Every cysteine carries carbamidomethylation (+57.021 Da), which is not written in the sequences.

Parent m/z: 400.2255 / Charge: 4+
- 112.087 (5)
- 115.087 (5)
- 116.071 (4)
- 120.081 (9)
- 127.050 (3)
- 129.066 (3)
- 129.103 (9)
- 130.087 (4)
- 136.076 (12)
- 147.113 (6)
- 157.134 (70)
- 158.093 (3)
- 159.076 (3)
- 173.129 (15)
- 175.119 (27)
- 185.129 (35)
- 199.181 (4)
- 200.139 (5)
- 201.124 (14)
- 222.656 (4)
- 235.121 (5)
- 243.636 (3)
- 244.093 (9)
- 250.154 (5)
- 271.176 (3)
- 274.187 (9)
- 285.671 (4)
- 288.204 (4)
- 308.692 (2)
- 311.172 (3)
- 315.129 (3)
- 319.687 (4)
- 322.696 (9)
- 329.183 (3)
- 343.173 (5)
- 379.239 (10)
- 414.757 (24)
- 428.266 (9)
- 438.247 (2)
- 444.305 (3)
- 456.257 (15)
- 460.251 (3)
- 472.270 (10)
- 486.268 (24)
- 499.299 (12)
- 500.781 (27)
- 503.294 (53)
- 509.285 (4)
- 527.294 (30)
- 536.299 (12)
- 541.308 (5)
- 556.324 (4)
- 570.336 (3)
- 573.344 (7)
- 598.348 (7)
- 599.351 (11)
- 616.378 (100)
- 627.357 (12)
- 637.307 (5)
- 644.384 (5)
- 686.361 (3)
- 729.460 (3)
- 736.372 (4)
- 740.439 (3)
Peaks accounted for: 175.119 [y1+ +R], 444.305 [y3+ +IR], 222.656 [y3++], 573.344 [y4+ +E], 644.384 [y5+ +A], 322.696 [y5++], 379.239 [y6++ +I], 414.757 [y7++ +A], 472.270 [y8++ +D], 500.781 [y9++ +G], 536.299 [y10++ +A], 438.247 [y13+++ +GLA], 343.173 [b3+ +ERG], 456.257 [b4+ +L], 527.294 [b5+ +A], 158.093 [y1-NH3+], 556.324 [y4-NH3+], 627.357 [y5-NH3+], 740.439 [y6-NH3+], 509.285 [b5-H2O+], 499.299 [a5+], 244.093 [AGD internal], 315.129 [AAGD internal], 112.087 [Imm-R-NH3]
Candidates, best first:
#1 ERGLAAGDAIAEIRR 99%
PTMs: none | Formula: C66H116N24O22 | Theoretical neutral mass: 1596.8696 Da | Precursor error: +2.1 ppm | Explained intensity: 34% | Backbone bonds with an ion: 12 of 14 | Protein match: Dual specificity protein phosphatase 23 (DUSP23, Q9BVJ7) | Protein's organism: Homo sapiens | Precursor neutral mass: 1596.873 Da | Residues whose order the peaks leave open: E1-R2, I13-R14

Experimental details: The material is from Homo sapiens. Sample details: material: high-grade serous ovarian tumour tissue; clinical group: high-grade serous ovarian cancer. The proteins underwent trypsin digestion. The peptide ions were fragmented by HCD.